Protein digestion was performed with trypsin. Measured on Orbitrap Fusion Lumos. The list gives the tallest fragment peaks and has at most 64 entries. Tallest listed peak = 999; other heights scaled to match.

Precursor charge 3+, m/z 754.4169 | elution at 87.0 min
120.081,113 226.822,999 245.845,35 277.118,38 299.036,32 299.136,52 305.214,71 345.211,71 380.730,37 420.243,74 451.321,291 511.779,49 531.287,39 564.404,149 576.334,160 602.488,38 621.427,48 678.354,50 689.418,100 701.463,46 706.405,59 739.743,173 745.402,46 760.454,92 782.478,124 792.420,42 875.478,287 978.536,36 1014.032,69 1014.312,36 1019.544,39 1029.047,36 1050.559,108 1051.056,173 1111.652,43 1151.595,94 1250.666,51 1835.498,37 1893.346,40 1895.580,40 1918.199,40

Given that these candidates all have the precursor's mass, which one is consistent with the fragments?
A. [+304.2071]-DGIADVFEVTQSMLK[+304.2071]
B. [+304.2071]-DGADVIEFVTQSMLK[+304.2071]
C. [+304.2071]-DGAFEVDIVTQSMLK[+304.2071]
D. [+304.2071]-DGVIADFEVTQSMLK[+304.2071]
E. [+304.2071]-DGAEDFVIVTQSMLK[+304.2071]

(D)
The b and y ions that match come to 7 for A, 7 for B, 6 for C, 10 for D and 6 for E.

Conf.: very strong, 99%
Peak labels: y1+ = 451.321 | b6+ = 875.478 | b3+ = 576.334 | y2+ = 564.404 | y4+ = 782.478 | imm(F) = 120.081 | b4+ = 689.418 | b8+ = 1151.595 | b5+ = 760.454 | b1+ = 420.243 | intact tag = 305.214 | b9+ = 1250.666